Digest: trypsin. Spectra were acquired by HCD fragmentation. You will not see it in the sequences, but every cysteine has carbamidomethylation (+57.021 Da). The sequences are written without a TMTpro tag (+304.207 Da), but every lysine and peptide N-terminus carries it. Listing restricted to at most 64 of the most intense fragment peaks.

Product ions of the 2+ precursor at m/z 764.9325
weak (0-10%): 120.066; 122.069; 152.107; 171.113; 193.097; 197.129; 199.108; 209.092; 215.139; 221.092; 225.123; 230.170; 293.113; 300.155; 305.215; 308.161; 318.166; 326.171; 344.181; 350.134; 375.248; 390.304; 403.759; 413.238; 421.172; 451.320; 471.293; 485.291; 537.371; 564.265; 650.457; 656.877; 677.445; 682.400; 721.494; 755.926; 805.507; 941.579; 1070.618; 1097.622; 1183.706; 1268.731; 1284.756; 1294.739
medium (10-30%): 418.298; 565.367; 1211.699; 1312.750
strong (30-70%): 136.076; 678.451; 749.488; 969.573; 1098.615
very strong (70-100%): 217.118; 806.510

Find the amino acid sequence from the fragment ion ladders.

For precursor m/z 764.9325 and charge 2+: neutral mass 1527.850 Da.

y ladder as read from the C-terminus, with water plus a proton (19.018) as the base:
y1 120.066: +101.048 = T
y2 217.118: +97.052 = P
y3 318.166: +101.048 = T
Subtracting the last y ion from MH+: 1210.69 = a stretch that the mass alone does not identify

Stepping through the b ions from the N-terminus, beginning from a proton (1.007):
b1 418.298: +417.291 = L/I with the terminal +304.21
b2 565.367: +147.069 = F
b3 678.451: +113.084 = L/I
b4 749.488: +71.037 = A
b5 806.510: +57.022 = G
b6 969.573: +163.063 = Y
b7 1098.615: +129.042 = E
b8 1211.699: +113.084 = L/I
b9 1312.750: +101.051 = T
From the last b ion up to MH+ less water: 198.10 = possibly P + T (order not shown)

Result: LFLAGYELTPT, 1527.851 Da (calculated). These steps cannot tell L from I.

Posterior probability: 99%
Peak identities:
120.07: y1+
217.12: y2+
318.17: y3+
418.30: b1+
565.37: b2+
678.45: b3+
749.49: b4+
806.51: b5+
969.57: b6+
1098.62: b7+
1211.70: b8+
1312.75: b9+
199.11: y2-H2O+
300.16: y3-H2O+
413.24: y4-H2O+
1294.74: b9-H2O+
390.30: a1+
537.37: a2+
650.46: a3+
721.49: a4+
941.58: a6+
1070.62: a7+
1183.71: a8+
1284.76: a9+
755.93: precursor-H2O++
193.10: GY-CO internal
197.13: LT-H2O internal
215.14: LT internal
221.09: GY internal
293.11: YE internal
326.17: ELT-H2O internal
344.18: ELT internal
350.13: GYE internal
421.17: AGYE internal
136.08: Y immonium
305.22: cleaved tag